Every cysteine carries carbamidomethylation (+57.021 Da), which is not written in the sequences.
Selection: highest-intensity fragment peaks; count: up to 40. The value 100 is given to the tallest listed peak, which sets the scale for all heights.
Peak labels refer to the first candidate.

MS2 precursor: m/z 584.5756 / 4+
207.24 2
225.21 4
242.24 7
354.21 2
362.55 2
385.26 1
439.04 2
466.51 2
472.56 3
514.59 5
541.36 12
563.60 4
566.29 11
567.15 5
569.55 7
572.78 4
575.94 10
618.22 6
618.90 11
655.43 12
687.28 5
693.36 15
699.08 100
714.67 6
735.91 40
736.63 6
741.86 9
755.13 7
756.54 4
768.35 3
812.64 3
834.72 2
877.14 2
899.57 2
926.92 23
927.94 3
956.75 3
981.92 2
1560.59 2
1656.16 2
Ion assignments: 225.21 b2-NH3+, 242.24 b2+, 514.59 b9++, 569.55 y4+, 618.22 y15+++, 699.08 y17+++, 714.67 b6+, 741.86 y18+++, 755.13 y12++, 926.92 y15++, 956.75 b8+
Suggested sequence: LQLETEIEALKEE(me)LLFM(ox)KK
Reliability: 15%
Other candidates: LQLETEIEALKE(me)ELLFM(ox)KK (confidence 15%)

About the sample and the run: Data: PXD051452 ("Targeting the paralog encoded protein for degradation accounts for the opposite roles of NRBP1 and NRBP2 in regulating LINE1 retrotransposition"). organism=Homo sapiens. Digestion enzyme: trypsin. Fragment masses are of low resolution, good to about 0.5 m/z.